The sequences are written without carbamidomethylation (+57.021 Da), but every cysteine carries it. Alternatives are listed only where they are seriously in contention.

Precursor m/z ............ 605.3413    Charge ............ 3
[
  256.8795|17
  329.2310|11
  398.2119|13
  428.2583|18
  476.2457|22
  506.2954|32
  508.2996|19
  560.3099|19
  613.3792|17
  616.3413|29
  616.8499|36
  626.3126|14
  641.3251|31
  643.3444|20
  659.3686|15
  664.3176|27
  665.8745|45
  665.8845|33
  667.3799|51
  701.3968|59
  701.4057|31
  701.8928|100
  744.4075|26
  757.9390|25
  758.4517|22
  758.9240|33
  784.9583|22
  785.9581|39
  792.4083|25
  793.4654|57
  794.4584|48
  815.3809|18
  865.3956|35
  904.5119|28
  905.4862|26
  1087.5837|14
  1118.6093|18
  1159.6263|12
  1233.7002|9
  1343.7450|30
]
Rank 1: EVALAVISQIFNREPK
Chance of being right: 90%
Other candidates: none found
Modifications: none; Formula: C82H136N22O24; Precursor error: -4.2 ppm; Matched intensity: 33%; Species: Candidatus Lokiarchaeum; Observed mass: 1813.002 Da
Fragment annotation:
616.34,y10++
643.34,y5
665.87,y11++
701.40,y12++
701.89,y12++ isotope
757.94,y13++
784.96,y14-NH3++
793.47,y14++
1118.61,y9

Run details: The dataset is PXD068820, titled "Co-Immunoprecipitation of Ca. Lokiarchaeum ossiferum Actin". Sample source (organism): Candidatus Lokiarchaeum ossiferum. Sample conditions: material: formaldehyde-crosslinked cell lysate; treatment: anti-Lokiactin antibody pull-down; extract: immunoprecipitation, on-bead digest. The proteins had been digested by trypsin. The measurements were made on timsTOF HT.